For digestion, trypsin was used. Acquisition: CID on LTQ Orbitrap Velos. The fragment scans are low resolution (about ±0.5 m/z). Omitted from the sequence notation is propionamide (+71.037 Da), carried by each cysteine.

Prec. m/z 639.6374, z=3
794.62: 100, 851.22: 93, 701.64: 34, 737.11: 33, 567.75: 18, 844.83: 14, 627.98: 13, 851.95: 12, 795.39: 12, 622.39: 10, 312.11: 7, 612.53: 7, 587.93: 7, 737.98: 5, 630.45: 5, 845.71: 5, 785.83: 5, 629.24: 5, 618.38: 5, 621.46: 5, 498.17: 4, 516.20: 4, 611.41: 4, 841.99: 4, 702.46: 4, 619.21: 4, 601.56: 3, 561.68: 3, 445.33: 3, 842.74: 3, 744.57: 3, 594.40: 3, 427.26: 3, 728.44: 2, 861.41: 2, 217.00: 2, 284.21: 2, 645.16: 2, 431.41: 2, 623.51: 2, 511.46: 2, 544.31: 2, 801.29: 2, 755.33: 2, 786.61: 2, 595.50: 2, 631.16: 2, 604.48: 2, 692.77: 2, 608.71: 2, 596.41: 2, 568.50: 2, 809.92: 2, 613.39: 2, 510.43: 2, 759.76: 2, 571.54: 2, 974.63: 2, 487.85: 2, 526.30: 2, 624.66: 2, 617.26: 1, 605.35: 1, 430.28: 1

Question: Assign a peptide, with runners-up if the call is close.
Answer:
- DTLDALNSILTDM(+15.99)HEGR (confidence 99%)

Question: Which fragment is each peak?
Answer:
m/z 645.16: y5
m/z 861.41: y7
m/z 587.93: y10^2
m/z 701.64: y12^2
m/z 737.11: y13^2
m/z 794.62: y14^2
m/z 851.22: y15^2
m/z 567.75: y15^3
m/z 217.00: b2
m/z 445.33: b4
m/z 516.20: b5
m/z 629.24: b6
m/z 312.11: b3-H2O
m/z 627.98: b12-H2O^2

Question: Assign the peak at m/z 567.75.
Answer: That peak, m/z 567.75, is y15^3: the last 15 residues (LDALNSILTDMHEGR), charge 3+.

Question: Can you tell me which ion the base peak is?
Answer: m/z 794.62 is due to y14^2, that is, the last 14 residues (DALNSILTDMHEGR), charge 2+.

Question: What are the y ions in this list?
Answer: y5, y7, y10, y12, y13, y14 and y15.